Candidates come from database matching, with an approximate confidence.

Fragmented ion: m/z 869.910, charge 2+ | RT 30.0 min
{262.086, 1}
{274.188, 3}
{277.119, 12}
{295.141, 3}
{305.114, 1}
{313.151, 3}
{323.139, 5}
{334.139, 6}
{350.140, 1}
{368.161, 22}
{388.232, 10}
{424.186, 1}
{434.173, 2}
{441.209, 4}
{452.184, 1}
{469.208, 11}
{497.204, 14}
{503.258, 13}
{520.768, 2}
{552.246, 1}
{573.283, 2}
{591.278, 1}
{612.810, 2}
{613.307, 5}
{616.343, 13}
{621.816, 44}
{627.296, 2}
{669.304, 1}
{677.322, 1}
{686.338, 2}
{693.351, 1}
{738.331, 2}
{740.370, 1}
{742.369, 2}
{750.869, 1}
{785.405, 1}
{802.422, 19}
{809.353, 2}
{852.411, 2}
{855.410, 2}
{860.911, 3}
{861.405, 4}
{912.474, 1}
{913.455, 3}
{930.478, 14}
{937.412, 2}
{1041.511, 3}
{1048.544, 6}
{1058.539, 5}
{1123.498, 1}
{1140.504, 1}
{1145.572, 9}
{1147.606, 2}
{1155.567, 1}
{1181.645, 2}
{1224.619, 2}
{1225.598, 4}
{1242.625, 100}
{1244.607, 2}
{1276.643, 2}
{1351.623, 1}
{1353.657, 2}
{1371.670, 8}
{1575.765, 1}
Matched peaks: y2 (274.188), y3 (388.232), y4 (503.258), y5 (616.343), y6 (802.422), y7 (930.478), y8 (1058.539), y9 (1145.572), y10 (1242.625), y10^2 (621.816), y11 (1371.670), y11^2 (686.338), y13 (1575.765), b3 (368.161), b4 (497.204), b7 (809.353), b8 (937.412), y7-H2O (912.474), y7-NH3 (913.455), y8-NH3 (1041.511), y8-H2O^2 (520.768), y10-H2O (1224.619), y10-NH3 (1225.598), y10-H2O^2 (612.810), y10-NH3^2 (613.307), y11-H2O (1353.657), y12-H2O^2 (750.869), a4 (469.208), parent-H2O^2 (860.911), parent-NH3^2 (861.405), int. FE (277.119), int. PSQ-H2O (295.141), int. PSQ (313.151), int. GFE (334.139), int. PSQQ (441.209), int. PSQQWL (740.370)
Peptide matches:
  YGFEPSQQWLDNVR, probability 99%
Elemental formula: C79H111N21O24; Calculated monoisotopic mass: 1737.8111 Da; Intensity explained: 88%; Backbone bonds with an ion: 11 of 13; Organism: Myxococcus xanthus; Observed mass: 1737.805 Da

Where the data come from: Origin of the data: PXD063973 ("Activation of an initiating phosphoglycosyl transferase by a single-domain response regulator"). Biological source: Myxococcus xanthus DK 1622. Sample details: strain: DK1622 background; material: cells. Digestion was done with trypsin. Instrument: Orbitrap Exploris 480 (fragmentation by HCD).